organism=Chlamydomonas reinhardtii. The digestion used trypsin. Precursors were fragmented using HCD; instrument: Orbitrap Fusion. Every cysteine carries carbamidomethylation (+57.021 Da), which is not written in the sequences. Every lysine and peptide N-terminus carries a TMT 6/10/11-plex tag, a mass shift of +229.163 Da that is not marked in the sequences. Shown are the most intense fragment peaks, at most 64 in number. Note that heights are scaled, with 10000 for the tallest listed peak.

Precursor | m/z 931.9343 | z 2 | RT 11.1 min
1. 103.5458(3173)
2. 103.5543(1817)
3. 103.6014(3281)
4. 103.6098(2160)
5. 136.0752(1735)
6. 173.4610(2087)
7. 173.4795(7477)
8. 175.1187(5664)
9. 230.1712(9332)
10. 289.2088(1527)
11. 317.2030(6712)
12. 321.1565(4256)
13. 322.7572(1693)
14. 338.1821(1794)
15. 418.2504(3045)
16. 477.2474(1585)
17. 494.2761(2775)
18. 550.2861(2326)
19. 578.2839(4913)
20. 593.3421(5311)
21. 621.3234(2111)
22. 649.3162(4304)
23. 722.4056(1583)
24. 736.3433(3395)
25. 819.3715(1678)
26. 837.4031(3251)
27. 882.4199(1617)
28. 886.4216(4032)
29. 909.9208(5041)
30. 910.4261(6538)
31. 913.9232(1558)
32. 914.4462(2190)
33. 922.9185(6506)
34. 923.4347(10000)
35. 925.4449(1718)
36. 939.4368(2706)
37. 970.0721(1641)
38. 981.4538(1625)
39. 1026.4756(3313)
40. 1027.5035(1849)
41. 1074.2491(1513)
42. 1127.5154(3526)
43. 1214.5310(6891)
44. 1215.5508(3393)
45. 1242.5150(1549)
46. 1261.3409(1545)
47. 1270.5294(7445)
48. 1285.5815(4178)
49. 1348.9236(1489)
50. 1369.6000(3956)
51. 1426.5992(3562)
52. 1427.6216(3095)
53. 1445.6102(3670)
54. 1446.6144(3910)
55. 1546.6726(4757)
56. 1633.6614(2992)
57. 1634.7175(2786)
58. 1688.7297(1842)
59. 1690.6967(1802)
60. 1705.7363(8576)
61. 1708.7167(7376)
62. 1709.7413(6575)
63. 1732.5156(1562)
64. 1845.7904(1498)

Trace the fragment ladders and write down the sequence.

Since the precursor at m/z 931.9343 has charge 2+, its neutral mass is 1861.854 Da.

y series, read from the C-terminus, beginning at water plus a proton (19.018):
y1 175.1187: +156.1009 = R
y2 338.1821: +163.0634 = Y
y? 494.2761: +156.0940 = possibly R, or G + V (order not shown)
y? 593.3421: +99.0660 = V
y? 882.4199: +289.0778 = possibly C(+57.02) + E (order not shown)
y? 939.4368: +57.0169 = G
y? 1026.4756: +87.0388 = S
y? 1127.5154: +101.0398 = T
y? 1214.5310: +87.0156 = S
y? 1285.5815: +71.0505 = A
y? 1445.6102: +160.0287 = C(+57.02)
y? 1546.6726: +101.0624 = T
The whole peptide (MH+) lies 316.19 above the last y ion, matching S with the terminal +229.16

b ladder, starting at 1.007 for a proton, read from the N-terminus:
b1 317.2030: +316.1957 = S with the terminal +229.16
b2 418.2504: +101.0474 = T
b3 578.2839: +160.0335 = C(+57.02)
b4 649.3162: +71.0323 = A
b5 736.3433: +87.0271 = S
b6 837.4031: +101.0598 = T
b8 981.4538: +144.0507 = possibly G + S (order not shown)
b10 1270.5294: +289.0756 = possibly C(+57.02) + E (order not shown)
b11 1369.6000: +99.0706 = V

Sequence with mass gaps: STCASTSG<gap 289.0756>V<gap 156.0940>YR.

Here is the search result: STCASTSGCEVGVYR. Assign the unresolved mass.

The gap of 289.0756 is C(+57.02)E, calculated 289.073.
The gap of 156.0940 is GV, calculated 156.090.
Total: 1861.850 Da calculated, 1861.854 Da from the precursor.

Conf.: 99%
Fragment matches: 923.4347 = prec-NH3++, 230.1712 = cleaved tag, 1270.5294 = b10, 1214.5310 = y11, 317.2030 = b1, 922.9185 = prec-H2O++, 175.1187 = y1, 593.3421 = y5, 578.2839 = b3, 1546.6726 = y14, 649.3162 = b4, 321.1565 = y2-NH3, 1285.5815 = y12, 1369.6000 = b11, 1446.6144 = y13 iso1, 1445.6102 = y13, 1426.5992 = b12, 1127.5154 = y10, 736.3433 = b5, 1026.4756 = y9, 837.4031 = b6, 1427.6216 = y13-H2O, 418.2504 = b2, 494.2761 = y4, 939.4368 = y8, 550.2861 = a3, 621.3234 = a4, 1688.7297 = b14, 338.1821 = y2, 136.0752 = Y immonium, 819.3715 = b6-H2O, 981.4538 = b8, 882.4199 = y7, 477.2474 = y4-NH3, 289.2088 = a1